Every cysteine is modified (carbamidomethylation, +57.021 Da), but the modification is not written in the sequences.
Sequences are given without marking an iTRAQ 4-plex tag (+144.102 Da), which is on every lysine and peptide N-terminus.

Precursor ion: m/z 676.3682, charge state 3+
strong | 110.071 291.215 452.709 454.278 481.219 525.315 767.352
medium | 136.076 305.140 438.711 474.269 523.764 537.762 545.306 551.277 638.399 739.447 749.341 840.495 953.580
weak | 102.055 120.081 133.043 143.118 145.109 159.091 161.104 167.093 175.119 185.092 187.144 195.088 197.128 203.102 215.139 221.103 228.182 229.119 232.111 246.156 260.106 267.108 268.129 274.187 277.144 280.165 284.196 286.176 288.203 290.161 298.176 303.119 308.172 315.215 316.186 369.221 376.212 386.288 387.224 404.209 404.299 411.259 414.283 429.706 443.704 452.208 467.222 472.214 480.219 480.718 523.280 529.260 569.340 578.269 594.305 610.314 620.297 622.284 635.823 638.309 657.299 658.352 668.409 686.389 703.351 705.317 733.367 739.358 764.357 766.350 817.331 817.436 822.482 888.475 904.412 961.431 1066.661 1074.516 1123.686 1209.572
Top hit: CVFSEHGLLTTLAYK, probability 99%
Chemical formula: C87[13C]6H147N21[15N]2O25S; Share of listed intensity explained: 80%; Protein: Glycerol kinase 2 (Gk2, Q9WU65); Location: 293-307
Marked peaks: 102.055: imm E; 110.071: imm H; 120.081: imm F; 133.043: imm C(cam); 136.076: imm Y; 145.109: tag ion; 167.093: internal HG-28; 185.092: internal TT-18; 187.144: internal LT-28; 195.088: internal HG; 197.128: internal LT-18; 203.102: internal TT; 215.139: internal LT; 267.108: internal EH; 274.187: y1-17; 277.144: a1; 284.196: internal GLL; 286.176: internal TLA; 291.215: y1; 298.176: internal LTT-18; 305.140: b1; 308.172: internal HGL; 316.186: internal LTT; 376.212: a2; 387.224: internal TTLA; 404.209: b2; 443.704: b6-18^2+; 452.709: b6^2+; 454.278: y2; 472.214: b7-18^2+; 481.219: b7^2+; 523.280: a3; 525.315: y3; 537.762: b8^2+; 551.277: b3; 594.305: b9^2+; 610.314: a4; 620.297: b4-18; 635.823: b10-18^2+; 638.309: b4; 638.399: y4; 686.389: y11-18^2+; 739.358: a5; 739.447: y5; 749.341: b5-18; 767.352: b5; 822.482: y6-18; 840.495: y6; 904.412: b6; 953.580: y7; 961.431: b7; 1066.661: y8; 1074.516: b8; 1123.686: y9

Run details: The sample was obtained from Mus musculus. Conditions of this sample: material: sperm; itraq mix: Cmtm4 knockout and wild type. The peptides result from digestion with trypsin. Acquisition was done on Q Exactive.